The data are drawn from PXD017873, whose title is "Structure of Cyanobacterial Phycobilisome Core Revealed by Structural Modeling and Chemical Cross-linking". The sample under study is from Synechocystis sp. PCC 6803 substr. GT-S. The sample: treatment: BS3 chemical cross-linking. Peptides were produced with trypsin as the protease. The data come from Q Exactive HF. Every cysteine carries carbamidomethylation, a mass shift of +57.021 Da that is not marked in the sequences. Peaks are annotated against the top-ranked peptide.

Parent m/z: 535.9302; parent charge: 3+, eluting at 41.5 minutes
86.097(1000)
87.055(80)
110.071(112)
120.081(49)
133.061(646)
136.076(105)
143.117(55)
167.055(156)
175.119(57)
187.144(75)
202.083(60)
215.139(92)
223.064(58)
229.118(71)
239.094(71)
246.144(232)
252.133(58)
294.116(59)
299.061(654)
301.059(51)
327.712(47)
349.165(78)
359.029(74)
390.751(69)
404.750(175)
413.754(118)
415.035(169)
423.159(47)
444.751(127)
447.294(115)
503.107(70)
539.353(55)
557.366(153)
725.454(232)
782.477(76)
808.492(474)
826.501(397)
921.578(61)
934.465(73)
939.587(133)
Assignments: 86.097 (Imm-L/I), 110.071 (Imm-H), 136.076 (Imm-Y), 87.055 (Imm-N), 934.465 (y7), 202.083 (b2), 175.119 (y1), 120.081 (Imm-F)
Proposed peptides:
1. SNGYIHQEFQNIR - 0.90
Chemical formula: C70H104N22O22
Matched intensity: 24%
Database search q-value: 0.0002
Protein's organism: Synechocystis sp.
Measured neutral mass: 1604.769 Da
Order not fixed by the main ion series: S1-N2, G3-H6, Q7-I12